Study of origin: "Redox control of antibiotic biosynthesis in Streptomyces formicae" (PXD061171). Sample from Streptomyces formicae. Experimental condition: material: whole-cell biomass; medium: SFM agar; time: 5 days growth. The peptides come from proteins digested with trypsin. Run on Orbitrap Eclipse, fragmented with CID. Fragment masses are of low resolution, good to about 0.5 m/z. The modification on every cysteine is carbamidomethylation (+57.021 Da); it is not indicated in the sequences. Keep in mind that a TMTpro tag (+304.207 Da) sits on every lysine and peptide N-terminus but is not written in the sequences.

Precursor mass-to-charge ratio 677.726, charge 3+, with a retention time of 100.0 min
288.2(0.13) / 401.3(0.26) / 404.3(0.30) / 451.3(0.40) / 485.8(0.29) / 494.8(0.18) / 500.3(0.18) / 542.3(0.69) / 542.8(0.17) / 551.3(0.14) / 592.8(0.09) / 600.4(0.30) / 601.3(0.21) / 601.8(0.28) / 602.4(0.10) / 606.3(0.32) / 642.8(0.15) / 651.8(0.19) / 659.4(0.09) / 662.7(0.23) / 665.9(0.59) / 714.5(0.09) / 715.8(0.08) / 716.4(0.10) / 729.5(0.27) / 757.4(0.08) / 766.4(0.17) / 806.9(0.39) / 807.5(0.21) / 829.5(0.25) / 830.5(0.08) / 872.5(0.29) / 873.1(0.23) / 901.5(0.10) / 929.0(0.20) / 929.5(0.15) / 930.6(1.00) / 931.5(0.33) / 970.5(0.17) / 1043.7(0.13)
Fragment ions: 288.2 y2, 401.3 y3, 404.3 b1, 451.3 b6^2, 500.3 y4, 542.3 b8-H2O^2, 551.3 b8^2, 600.4 b3, 601.8 b9^2, 642.8 y12-H2O^2, 651.8 y12^2, 659.4 b10^2, 714.5 y6, 715.8 b11^2, 729.5 b4, 766.4 b12^2 or y14^2, 806.9 b13-H2O^2, 829.5 y7, 830.5 y7 iso1, 872.5 b14^2, 901.5 b6, 929.0 b15^2, 930.6 y8, 931.5 y8 iso1, 970.5 b7-H2O, 1043.7 y9
Ranked matches:
1. VPVEDGSLTDLTVLLR (0.99)
Modifications: only the fixed ones; Monoisotopic mass: 2030.1584 Da; Share of listed intensity explained: 69%; Backbone bonds with an ion: 13 of 15; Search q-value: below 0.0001